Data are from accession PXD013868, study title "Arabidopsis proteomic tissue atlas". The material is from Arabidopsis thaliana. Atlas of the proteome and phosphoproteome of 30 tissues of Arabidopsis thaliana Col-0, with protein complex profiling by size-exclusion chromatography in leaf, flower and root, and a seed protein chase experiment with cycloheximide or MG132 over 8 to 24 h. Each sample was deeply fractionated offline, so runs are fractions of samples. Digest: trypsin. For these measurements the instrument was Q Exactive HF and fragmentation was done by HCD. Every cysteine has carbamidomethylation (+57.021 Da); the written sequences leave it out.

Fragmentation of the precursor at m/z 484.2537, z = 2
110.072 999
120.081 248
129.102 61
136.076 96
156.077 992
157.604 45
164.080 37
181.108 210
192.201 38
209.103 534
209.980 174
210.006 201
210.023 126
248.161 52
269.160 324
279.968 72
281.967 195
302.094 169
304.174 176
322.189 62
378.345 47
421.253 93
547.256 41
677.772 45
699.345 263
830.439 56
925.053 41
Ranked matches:
* HALVYDIH (confidence 99%)
Modifications: none
Formula: C45H66N12O12
Bond coverage: 6 of 7
Precursor neutral mass: 966.493 Da
Peptide ends: one end was not made by the enzyme
Annotation:
110.07  imm. H
156.08  y1+
209.10  b2+
269.16  y2+
699.35  b6+
181.11  a2+
304.17  b3-H2O+
136.08  imm. Y
421.25  b4+
322.19  b3+
830.44  y7+
547.26  y4+